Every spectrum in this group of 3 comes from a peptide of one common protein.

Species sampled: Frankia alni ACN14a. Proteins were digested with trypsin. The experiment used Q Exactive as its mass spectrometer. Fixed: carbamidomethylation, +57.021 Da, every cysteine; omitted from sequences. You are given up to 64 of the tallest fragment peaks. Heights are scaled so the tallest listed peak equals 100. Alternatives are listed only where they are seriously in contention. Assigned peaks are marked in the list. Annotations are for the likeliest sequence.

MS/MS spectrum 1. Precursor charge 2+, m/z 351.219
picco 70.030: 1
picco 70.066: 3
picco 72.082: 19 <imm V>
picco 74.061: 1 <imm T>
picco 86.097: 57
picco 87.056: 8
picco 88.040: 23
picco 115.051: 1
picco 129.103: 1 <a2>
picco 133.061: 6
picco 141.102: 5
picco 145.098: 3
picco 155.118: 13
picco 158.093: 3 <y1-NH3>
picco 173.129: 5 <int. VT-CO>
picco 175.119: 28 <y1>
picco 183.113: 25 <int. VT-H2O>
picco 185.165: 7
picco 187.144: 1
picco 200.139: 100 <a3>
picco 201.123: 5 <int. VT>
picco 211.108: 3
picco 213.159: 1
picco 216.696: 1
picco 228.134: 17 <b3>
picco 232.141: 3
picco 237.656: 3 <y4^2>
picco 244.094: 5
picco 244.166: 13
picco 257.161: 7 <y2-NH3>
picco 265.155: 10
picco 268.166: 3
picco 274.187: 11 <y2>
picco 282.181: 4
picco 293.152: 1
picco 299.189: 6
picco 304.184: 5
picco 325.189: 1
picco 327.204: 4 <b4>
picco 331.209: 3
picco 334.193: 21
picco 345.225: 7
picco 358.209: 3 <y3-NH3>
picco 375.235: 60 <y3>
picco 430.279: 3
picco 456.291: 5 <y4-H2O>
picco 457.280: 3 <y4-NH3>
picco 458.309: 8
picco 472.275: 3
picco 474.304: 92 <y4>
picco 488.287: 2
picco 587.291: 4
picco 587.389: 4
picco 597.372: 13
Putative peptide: VGAVTVR (fairly confident, 95%)

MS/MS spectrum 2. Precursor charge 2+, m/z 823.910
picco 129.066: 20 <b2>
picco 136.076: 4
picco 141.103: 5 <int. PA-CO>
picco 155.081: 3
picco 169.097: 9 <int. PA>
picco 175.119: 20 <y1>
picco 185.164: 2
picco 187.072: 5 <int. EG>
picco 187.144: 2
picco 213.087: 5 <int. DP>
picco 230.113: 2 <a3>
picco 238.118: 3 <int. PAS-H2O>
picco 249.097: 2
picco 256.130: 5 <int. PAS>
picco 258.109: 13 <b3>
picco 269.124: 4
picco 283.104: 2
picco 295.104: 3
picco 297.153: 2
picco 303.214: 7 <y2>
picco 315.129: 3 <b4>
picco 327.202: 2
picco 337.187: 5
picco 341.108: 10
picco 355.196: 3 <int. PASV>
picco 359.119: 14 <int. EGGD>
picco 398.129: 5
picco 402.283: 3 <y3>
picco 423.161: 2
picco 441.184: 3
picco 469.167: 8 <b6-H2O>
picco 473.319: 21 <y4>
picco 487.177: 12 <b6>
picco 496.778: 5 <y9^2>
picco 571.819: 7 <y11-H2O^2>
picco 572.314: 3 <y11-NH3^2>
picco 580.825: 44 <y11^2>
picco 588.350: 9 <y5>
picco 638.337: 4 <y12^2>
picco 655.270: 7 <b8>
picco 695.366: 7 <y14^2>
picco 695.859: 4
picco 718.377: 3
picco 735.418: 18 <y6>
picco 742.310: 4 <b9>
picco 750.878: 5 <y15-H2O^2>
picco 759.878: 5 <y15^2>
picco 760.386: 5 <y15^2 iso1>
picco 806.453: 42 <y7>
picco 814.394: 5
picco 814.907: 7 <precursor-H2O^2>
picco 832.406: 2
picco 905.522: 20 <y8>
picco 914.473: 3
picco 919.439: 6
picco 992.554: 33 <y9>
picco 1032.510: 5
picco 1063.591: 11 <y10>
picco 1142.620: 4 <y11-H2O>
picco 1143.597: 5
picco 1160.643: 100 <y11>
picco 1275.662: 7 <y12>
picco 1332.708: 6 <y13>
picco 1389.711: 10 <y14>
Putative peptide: GAEGGDPASVAFDAVKR (confident, 99%)

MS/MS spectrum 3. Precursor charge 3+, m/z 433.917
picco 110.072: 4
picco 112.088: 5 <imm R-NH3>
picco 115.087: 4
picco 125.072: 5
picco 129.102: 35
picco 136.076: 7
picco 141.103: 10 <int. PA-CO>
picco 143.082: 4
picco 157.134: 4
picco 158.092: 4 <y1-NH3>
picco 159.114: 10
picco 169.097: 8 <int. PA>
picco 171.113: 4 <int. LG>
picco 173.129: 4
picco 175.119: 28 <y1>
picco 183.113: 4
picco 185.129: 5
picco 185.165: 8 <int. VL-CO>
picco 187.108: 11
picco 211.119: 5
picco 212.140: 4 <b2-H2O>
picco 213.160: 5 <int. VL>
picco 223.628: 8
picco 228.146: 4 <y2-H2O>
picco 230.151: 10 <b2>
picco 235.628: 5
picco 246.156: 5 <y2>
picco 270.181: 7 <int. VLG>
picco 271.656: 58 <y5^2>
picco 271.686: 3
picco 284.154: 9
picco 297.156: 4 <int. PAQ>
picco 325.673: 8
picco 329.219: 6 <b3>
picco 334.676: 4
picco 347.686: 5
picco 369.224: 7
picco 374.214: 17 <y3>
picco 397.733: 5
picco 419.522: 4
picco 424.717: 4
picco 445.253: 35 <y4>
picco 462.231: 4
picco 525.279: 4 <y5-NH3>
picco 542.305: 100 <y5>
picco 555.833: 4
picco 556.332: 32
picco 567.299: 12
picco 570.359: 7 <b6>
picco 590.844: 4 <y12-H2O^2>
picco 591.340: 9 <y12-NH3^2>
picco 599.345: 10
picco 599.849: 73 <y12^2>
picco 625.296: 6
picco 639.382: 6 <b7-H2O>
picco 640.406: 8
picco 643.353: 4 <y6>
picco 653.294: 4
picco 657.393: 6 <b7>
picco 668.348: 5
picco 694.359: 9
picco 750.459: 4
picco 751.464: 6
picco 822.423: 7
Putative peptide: TKVLGASTPAQAR (confident, 99%)

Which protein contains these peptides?
Signal recognition particle receptor FtsY (ftsY, Q0RDN9).

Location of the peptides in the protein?
TKVLGASTPAQAR (181-193), VGAVTVR (274-280), GAEGGDPASVAFDAVKR (281-297).

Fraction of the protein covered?
Sequence coverage: 37/422 residues, 9%.